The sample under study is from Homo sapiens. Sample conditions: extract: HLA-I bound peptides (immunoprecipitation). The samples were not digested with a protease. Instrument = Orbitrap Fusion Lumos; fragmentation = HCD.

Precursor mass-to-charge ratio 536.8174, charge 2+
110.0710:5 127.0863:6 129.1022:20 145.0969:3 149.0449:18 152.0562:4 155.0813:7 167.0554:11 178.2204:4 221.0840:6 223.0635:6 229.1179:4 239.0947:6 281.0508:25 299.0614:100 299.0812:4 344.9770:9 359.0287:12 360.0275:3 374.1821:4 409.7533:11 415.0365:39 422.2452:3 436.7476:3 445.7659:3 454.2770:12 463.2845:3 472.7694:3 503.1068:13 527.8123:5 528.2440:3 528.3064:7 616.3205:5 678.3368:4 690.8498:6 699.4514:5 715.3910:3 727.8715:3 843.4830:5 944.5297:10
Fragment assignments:
ion	m/z
y3	374.1821
y5	616.3205
y6	715.3910
y7	843.4830
y7^2	422.2452
y8	944.5297
y8^2	472.7694
b6	699.4514
b8^2	454.2770
b7-H2O^2	409.7533
b8-NH3^2	445.7659
p-H2O^2	527.8123
p-NH3^2	528.3064
immonium H	110.0710
Best hit: KTKVNKHAF [0.99]
Mods: none | Monoisotopic mass: 1071.6189 Da | Mass error: +1.2 ppm | Cleavages seen: 6 of 8 | Source protein: Tryptophan--tRNA ligase, cytoplasmic (WARS1, P23381) | Taxon: Homo sapiens | Precursor neutral mass: 1071.620 Da